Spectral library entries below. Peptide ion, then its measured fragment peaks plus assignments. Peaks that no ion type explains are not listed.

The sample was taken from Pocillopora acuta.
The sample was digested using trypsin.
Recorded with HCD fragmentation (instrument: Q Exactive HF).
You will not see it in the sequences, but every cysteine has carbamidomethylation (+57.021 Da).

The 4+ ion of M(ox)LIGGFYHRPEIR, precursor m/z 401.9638
120.081 (int. 664) imm(F)
136.076 (int. 695) imm(Y)
143.117 (int. 61) IG-CO internal
171.113 (int. 44) IG internal
175.119 (int. 250) y1
233.132 (int. 227) a2
261.128 (int. 54) b2
269.823 (int. 101) y6³⁺
288.203 (int. 412) y2
324.178 (int. 101) y7³⁺
335.703 (int. 165) y5²⁺
373.198 (int. 48) y8³⁺
374.212 (int. 68) b3
385.963 (int. 148) precursor-CH4SO⁴⁺
386.215 (int. 201) precursor-CH4SO⁴⁺ 13C
392.207 (int. 95) y9³⁺
395.720 (int. 79) y6-NH3²⁺
404.232 (int. 862) y6²⁺
411.216 (int. 211) y10³⁺
424.256 (int. 126) b5-CH4SO
485.764 (int. 537) y7²⁺
514.301 (int. 154) y4
520.261 (int. 96) HRPE internal
559.296 (int. 82) y8²⁺
571.325 (int. 118) b6-CH4SO
587.811 (int. 132) y9²⁺
607.803 (int. 69) y10-NH3²⁺
616.319 (int. 999) y10²⁺
672.855 (int. 48) y11²⁺
Conf.: secure

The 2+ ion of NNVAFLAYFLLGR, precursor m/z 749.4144
120.081 (int. 577) imm(F)
136.076 (int. 299) imm(Y)
143.118 (int. 67) VA-CO internal
157.134 (int. 86) LA-CO internal
171.113 (int. 62) VA internal
175.120 (int. 155) y1
185.129 (int. 88) LA internal
186.124 (int. 67) NV-CO internal
201.098 (int. 81) a2
212.066 (int. 225) b2-NH3
214.119 (int. 89) NV internal
229.093 (int. 999) b2
232.140 (int. 117) y2
300.166 (int. 70) a3
311.134 (int. 178) b3-NH3
328.161 (int. 616) b3
345.225 (int. 65) y3
382.169 (int. 104) b4-NH3
399.199 (int. 134) b4
529.242 (int. 61) b5-NH3
605.378 (int. 119) y5
713.362 (int. 63) b7-NH3
768.440 (int. 268) y6
839.477 (int. 553) y7
952.563 (int. 458) y8
1099.629 (int. 655) y9
1170.667 (int. 933) y10
1269.745 (int. 185) y11
Conf.: secure

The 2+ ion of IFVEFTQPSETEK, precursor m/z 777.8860
120.081 (int. 850) imm(F)
129.102 (int. 781) y1-H2O
130.086 (int. 184) y1-NH3
147.113 (int. 371) y1
185.092 (int. 116) PS internal
201.123 (int. 241) VE-CO internal
229.118 (int. 267) VE internal
230.113 (int. 116) TQ internal
233.165 (int. 652) a2
258.145 (int. 150) y2-H2O
261.159 (int. 896) b2
277.119 (int. 88) EF internal
360.231 (int. 131) b3
376.188 (int. 158) FVE internal
377.202 (int. 100) y3
544.224 (int. 87) PSETE internal
672.317 (int. 111) y6-H2O
690.331 (int. 999) y6
800.377 (int. 101) y7-H2O
801.364 (int. 231) y7-NH3
919.437 (int. 374) y8
1066.507 (int. 425) y9
1177.530 (int. 108) y10-H2O
1195.551 (int. 332) y10
1294.618 (int. 314) y11
Conf.: secure